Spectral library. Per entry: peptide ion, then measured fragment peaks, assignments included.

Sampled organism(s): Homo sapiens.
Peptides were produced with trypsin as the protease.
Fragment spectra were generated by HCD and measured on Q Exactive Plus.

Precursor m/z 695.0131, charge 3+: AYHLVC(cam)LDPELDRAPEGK
110.071	37	Imm-H
129.102	20	y1-H2O
130.086	7	y1-NH3
133.043	5	Imm-C(cam)
136.076	12	Imm-Y
141.102	6	?
147.113	9	y1
157.133	10	?
175.119	5	?
185.128	11	?
186.124	11	y2-H2O
204.134	32	y2
207.112	9	a2
214.119	6	?
223.155	8	HL-CO internal
227.103	7	PE internal
251.149	12	HL internal
260.104	9	VC(cam) internal
300.157	11	?
329.145	8	?
354.156	10	b3-H2O
372.166	58	b3
389.150	12	C(cam)LD internal
430.228	5	y4
435.235	9	?
457.257	6	a4
485.251	26	b4
556.291	100	y10²⁺
584.319	19	b5
614.304	6	?
616.980	40	y16³⁺
642.832	6	?
657.371	7	y6
660.315	8	?
682.350	6	PELDRA internal
683.344	5	?
686.362	6	?
686.838	7	?
687.331	5	?
738.360	13	?
744.353	11	b6
750.363	25	y13²⁺
761.401	5	?
772.400	8	y7
789.462	9	?
799.896	26	y14²⁺
823.407	7	?
843.434	16	?
850.403	14	?
856.442	21	y15²⁺
885.486	15	y8
908.450	10	?
924.962	9	y16²⁺
961.449	6	?
972.462	27	b8
974.447	9	?
978.471	12	?
983.481	5	?
1014.528	7	y9
1074.555	7	?
1091.523	18	?
1111.575	38	y10
1226.608	9	y11
1227.595	5	?
Probability: 99%